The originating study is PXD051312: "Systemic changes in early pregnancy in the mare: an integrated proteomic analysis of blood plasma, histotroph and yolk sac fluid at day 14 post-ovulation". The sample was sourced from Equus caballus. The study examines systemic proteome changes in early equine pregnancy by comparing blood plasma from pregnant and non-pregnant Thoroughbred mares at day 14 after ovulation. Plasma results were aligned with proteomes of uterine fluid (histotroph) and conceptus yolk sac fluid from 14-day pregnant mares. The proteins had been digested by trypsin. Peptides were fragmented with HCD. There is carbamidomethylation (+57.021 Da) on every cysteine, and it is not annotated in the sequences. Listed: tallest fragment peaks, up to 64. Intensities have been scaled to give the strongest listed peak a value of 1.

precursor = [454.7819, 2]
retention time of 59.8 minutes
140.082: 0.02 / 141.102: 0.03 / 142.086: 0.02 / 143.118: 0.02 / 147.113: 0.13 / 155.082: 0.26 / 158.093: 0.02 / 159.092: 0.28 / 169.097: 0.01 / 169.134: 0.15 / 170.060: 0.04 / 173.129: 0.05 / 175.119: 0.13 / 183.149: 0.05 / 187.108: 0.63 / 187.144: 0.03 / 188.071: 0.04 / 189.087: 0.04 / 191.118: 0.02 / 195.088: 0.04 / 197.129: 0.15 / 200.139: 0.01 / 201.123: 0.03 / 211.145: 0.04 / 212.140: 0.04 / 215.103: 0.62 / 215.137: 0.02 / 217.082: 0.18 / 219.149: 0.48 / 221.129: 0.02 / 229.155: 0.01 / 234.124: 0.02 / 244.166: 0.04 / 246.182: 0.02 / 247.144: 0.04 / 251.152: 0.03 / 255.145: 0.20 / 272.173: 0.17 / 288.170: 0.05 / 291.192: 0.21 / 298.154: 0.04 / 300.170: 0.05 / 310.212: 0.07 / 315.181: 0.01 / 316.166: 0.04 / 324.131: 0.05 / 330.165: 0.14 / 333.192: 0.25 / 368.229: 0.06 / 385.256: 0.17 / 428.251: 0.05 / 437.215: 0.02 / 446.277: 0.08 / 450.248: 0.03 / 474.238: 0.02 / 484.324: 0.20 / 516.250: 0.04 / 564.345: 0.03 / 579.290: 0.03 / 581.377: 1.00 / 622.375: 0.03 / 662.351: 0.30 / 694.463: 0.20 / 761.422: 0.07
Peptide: VDLPVPLR
Conf.: leaning
Runners-up: VDPLVPLR, doubtful
These differ by one swap of neighbours.
Precursor neutral mass: 907.549 Da
Peak assignments under the best match: 158.093 -> y1-NH3 | 169.134 -> PV-CO internal | 175.119 -> y1 | 183.149 -> LP-CO internal | 187.108 -> a2 | 197.129 -> PV internal | 211.145 -> LP internal | 215.103 -> b2 | 291.192 -> y5(2+) | 310.212 -> LPV internal | 368.229 -> y3-NH3 | 385.256 -> y3 | 484.324 -> y4 | 564.345 -> y5-NH3 | 581.377 -> y5 | 694.463 -> y6